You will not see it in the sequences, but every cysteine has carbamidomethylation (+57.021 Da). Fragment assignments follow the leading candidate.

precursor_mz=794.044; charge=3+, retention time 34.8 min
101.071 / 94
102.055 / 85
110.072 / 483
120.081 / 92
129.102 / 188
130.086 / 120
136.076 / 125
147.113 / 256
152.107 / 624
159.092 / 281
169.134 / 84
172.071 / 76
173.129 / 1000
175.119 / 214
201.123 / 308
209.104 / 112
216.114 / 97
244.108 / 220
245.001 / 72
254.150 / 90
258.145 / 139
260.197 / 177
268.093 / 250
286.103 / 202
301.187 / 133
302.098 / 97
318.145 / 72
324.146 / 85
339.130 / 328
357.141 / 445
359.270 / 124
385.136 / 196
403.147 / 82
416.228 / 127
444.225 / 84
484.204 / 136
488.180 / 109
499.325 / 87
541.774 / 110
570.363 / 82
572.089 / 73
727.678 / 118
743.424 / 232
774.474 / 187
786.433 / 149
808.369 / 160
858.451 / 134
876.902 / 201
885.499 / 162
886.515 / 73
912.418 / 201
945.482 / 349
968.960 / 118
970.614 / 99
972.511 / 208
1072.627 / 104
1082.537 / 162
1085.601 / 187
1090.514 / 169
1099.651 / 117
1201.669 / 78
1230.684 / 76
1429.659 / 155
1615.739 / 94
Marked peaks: 175.12 y1; 743.42 y6; 858.45 y7; 945.48 y8; 1082.54 y9; 541.77 y9²⁺; 1429.66 y12; 1615.74 y13; 808.37 y13²⁺; 876.90 y14²⁺; 912.42 y15²⁺; 968.96 y16²⁺; 1090.51 y18²⁺; 201.12 b2; 258.15 b3; 444.23 b4; 173.13 a2; 416.23 a4; 209.10 int(AH); 216.11 int(GW-CO); 244.11 int(GW); 324.15 int(HW); 102.06 imm E; 110.07 imm H; 159.09 imm W
Sequences that fit:
  TVGWIAHWSEMHSDGMK[+68.0262]IAR	90%
Chemical formula: C106H158N30O29S2
Theoretical neutral mass: 2379.1252 Da
Intensity explained: 47%
Bond coverage: 12 of 19
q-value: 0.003
From protein: Citrate synthase (gltA, P0ABH7)
Protein positions: 389-408
Observed mass: 2379.110 Da
Order taken from the database: T1-V2, S9-M11, G15-A19

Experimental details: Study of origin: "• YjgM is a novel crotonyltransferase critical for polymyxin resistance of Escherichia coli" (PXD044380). The sample analysed here came from Escherichia coli. Conditions of this sample: material: whole-cell protein; genotype: wild type; extract: crotonyl-lysine peptide enrichment. Protease: trypsin. Fragmentation: HCD; instrument: Q Exactive.